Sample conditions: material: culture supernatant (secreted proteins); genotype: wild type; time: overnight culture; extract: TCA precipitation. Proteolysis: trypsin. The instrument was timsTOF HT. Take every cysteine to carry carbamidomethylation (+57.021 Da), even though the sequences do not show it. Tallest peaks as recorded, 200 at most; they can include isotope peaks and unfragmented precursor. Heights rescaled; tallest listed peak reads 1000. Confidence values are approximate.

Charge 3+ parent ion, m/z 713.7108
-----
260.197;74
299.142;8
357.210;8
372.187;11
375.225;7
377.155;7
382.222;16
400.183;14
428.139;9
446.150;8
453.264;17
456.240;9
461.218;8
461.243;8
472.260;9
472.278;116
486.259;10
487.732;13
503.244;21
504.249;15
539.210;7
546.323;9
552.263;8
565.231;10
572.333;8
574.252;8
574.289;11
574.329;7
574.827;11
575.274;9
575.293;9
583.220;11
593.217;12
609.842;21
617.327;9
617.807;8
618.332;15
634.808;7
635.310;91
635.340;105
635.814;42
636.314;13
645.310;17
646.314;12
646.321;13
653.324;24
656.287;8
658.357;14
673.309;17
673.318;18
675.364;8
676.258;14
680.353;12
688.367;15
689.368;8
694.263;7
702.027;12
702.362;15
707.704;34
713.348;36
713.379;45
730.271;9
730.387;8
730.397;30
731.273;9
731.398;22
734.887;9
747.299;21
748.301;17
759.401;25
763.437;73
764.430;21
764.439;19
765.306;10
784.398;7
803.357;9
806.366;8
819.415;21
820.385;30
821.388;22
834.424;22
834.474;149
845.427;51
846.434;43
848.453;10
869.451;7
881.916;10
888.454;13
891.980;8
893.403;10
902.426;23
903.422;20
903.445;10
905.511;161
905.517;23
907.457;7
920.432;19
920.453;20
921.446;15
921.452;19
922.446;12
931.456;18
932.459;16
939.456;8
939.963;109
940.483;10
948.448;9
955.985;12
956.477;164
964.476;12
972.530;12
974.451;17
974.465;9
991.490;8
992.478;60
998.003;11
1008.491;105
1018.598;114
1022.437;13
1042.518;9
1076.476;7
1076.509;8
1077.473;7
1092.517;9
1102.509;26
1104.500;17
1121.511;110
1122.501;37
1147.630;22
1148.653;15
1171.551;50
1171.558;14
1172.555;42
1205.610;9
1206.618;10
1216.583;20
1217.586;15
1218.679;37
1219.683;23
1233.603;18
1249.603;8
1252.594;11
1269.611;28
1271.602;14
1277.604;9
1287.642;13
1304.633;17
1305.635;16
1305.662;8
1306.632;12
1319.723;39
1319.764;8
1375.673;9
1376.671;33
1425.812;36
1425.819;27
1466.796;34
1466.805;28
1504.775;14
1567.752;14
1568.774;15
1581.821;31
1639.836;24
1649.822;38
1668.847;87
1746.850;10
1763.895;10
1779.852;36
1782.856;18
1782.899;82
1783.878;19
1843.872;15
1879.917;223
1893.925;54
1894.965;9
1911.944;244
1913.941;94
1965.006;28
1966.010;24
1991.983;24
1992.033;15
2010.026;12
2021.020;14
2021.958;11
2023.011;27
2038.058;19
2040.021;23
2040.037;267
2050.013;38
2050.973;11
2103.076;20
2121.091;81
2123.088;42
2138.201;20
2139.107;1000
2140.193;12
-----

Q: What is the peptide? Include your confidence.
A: VKENSN[+0.9840]FTAELAAKYPDIK
Chance of being right: 90%
Close rivals: VKEN[+0.9840]SNFTAELAAKYPDIK 10%
Positional isomers that this scan does not fully resolve.

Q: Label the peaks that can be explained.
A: 260.20 is y2, 357.21 is b3, 372.19 is int KEN, 375.23 is y3, 382.22 is y6++, 446.15 is int ENSN[+0.9840], 453.26 is y8++, 461.22 is b8++, 472.28 is y4, 487.73 is b9-H2O++, 504.25 is int KYPD, 552.26 is b10-H2O++, 574.33 is y10++, 609.84 is y11++, 617.33 is y5-H2O, 617.81 is b11++, 635.34 is y5, 653.32 is b12++, 656.29 is b6-NH3, 673.32 is b6, 707.70 is parent-H2O+++, 763.44 is y6, 764.44 is y6 13C, 803.36 is b7-NH3, 820.39 is b7, 821.39 is b7 13C, 834.42 is b15++, 834.47 is y7, 905.51 is y8, 931.46 is b17-H2O++, 956.48 is y17++, 964.48 is a9, 974.45 is b9-H2O, 992.48 is b9, 1018.60 is y9, 1104.50 is b10-NH3, 1121.51 is b10, 1147.63 is y10, 1216.58 is b11-H2O, 1217.59 is b11-H2O 13C, 1218.68 is y11, 1219.68 is y11 13C, 1287.64 is b12-H2O, 1319.72 is y12, 1376.67 is b13, 1466.80 is y13, 1504.78 is b14, 1581.82 is y14, 1649.82 is b15-H2O, 1668.85 is y15, 1782.90 is y16, 1879.92 is b17, 1893.93 is y17-H2O, 1911.94 is y17, 2023.01 is y18-NH3, 2040.02 is y18, 2139.11 is parent